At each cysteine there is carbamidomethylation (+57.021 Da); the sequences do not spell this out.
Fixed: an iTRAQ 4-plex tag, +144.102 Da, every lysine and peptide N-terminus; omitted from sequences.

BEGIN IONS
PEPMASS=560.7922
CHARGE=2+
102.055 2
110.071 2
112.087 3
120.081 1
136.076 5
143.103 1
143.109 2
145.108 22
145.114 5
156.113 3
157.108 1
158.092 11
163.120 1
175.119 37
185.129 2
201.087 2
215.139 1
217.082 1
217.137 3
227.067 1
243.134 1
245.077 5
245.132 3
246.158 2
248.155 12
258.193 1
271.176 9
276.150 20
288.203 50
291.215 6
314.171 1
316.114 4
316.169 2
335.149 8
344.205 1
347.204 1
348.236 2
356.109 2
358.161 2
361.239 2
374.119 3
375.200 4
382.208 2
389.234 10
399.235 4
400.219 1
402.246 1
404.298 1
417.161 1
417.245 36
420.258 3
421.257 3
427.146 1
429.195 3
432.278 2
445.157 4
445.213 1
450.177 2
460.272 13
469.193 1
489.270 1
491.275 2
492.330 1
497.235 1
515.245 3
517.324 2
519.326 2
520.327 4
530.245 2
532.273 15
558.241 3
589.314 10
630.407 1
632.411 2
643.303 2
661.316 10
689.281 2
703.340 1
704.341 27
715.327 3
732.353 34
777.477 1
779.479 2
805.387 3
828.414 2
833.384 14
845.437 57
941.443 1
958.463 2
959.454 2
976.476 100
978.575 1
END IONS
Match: MLAEDELR (confident, 99%)
Formula: C44[13C]3H81N12[15N]O16S | Calculated mass: 1119.5716 Da | Intensity explained: 69% | Bonds covered: 7 of 7 | Order not shown by the fragments: none
Ions assigned: 102.055 is imm. E; 112.087 is imm. R-NH3; 145.108 is whole tag; 157.108 is y(1)-H2O; 158.092 is y(1)-NH3; 175.119 is y(1); 185.129 is internal LA; 201.087 is internal AE; 215.139 is internal EL-CO; 217.082 is internal ED-CO; 227.067 is internal ED-H2O; 243.134 is internal EL; 245.077 is internal ED; 248.155 is a(1); 271.176 is y(2)-NH3; 276.150 is b(1); 288.203 is y(2); 314.171 is internal LAE; 316.114 is internal AED; 356.109 is internal EDE-H2O; 358.161 is internal DEL; 361.239 is a(2); 374.119 is internal EDE; 389.234 is b(2); 399.235 is y(3)-H2O; 400.219 is y(3)-NH3; 417.245 is y(3); 429.195 is internal LAED; 432.278 is a(3); 445.157 is internal AEDE; 460.272 is b(3); 515.245 is y(4)-NH3; 532.273 is y(4); 589.314 is b(4); 643.303 is y(5)-H2O; 661.316 is y(5); 704.341 is b(5); 715.327 is y(6)-NH3; 732.353 is y(6); 805.387 is a(6); 828.414 is y(7)-NH3; 833.384 is b(6); 845.437 is y(7)

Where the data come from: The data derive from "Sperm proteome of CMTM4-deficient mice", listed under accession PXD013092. In terms of species, the sample is from Mus musculus. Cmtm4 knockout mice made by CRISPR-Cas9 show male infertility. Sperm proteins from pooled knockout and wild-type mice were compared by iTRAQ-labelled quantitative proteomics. Sample details: material: sperm; itraq mix: Cmtm4 knockout and wild type. Digestion enzyme: trypsin. Acquisition instrument: Q Exactive.